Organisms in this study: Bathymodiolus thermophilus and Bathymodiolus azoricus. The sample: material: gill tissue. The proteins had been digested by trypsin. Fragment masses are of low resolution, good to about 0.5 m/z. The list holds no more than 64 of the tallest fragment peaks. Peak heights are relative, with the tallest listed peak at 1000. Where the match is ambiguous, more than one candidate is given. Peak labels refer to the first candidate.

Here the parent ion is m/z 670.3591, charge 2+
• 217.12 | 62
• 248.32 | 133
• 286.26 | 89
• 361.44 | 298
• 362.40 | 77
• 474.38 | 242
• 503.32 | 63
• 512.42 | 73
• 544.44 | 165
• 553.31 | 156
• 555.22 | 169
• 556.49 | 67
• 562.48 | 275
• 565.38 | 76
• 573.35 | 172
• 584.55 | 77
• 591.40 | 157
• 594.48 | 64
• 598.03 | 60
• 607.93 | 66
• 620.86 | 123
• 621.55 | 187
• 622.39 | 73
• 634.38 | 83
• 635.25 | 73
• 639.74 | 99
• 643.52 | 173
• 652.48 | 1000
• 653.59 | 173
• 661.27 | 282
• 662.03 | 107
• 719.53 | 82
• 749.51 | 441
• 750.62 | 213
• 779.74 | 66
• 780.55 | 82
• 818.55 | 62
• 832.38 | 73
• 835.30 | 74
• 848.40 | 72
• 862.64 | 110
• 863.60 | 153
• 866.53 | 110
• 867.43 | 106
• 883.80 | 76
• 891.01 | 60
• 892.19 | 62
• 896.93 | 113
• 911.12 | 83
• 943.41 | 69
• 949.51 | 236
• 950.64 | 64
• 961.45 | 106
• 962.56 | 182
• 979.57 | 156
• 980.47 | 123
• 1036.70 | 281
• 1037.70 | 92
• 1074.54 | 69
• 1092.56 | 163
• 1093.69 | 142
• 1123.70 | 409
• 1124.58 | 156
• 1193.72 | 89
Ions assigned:
749.51: y6
1123.70: y10
361.44: y3
661.27: precursor-H2O++
1036.70: y9
562.48: y10++
474.38: y4
949.51: y8
750.62: y6 13C
621.55: y5
962.56: b9-NH3
573.35: b6-H2O
1092.56: b10
591.40: b6
979.57: b9
1124.58: y10 13C
1093.69: b10 13C
248.32: y2
980.47: b9 13C
862.64: y7
866.53: b8
961.45: b9-H2O
1037.70: y9 13C
286.26: b3-H2O
1193.72: b11
719.53: b7
362.40: y3 13C
622.39: y5 13C
848.40: b8-H2O
1074.54: b10-H2O
950.64: y8 13C
217.12: b2
Best hit: DTSSSIQFIITK (0.99)
Mods: none
Elemental formula: C59H98N14O21
Precursor error: +0.4 ppm
Intensity explained: 58%
Bonds covered: 10 of 11
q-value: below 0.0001
Measured neutral mass: 1338.704 Da
Stretches of unproven order: D1-T2